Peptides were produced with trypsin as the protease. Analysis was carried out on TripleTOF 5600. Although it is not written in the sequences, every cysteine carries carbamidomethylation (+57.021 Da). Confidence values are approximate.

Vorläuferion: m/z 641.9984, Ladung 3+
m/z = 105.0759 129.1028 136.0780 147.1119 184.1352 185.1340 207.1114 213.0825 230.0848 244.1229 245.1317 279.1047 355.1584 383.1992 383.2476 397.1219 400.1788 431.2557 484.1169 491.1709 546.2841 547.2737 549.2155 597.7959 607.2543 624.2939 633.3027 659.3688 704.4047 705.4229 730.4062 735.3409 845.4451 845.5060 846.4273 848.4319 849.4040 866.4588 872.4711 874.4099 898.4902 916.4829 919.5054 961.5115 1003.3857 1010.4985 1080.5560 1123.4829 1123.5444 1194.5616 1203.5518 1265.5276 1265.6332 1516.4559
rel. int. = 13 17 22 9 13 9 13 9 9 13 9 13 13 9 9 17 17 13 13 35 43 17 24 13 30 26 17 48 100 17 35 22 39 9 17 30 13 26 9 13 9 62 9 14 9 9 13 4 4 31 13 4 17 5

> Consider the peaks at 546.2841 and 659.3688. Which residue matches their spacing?
Between the peaks lies a gap of 113.0847, matching leucine or isoleucine (L/I), for which the residue mass is 113.0841.

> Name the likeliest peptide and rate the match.
AYVRLTPDYDALDVANK
How sure: 0.99
Other candidates: nothing close

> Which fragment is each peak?
y1-H2O at 129.10, imm(Y) at 136.08, y1 at 147.11, a2 at 207.11, y2-NH3 at 244.12, internal-DVAN at 400.18, y4 at 431.26, internal-PDYD at 491.17, y5 at 546.28, b10^2 at 597.80, b11-H2O^2 at 624.29, b11^2 at 633.30, y6 at 659.37, b6 at 704.40, y7 at 730.41, y8 at 845.45, b8-H2O at 898.49, b8 at 916.48, y10 at 1123.54, b10 at 1194.56, y11-NH3 at 1203.55, b11 at 1265.63

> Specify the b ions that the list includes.
b6, b8, b10 and b11.

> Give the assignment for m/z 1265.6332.
For m/z 1265.6332, the assignment is b11: the first 11 residues (AYVRLTPDYDA), charge 1+.

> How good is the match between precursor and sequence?
The calculated m/z is 641.9985, so the error is -0.2 ppm.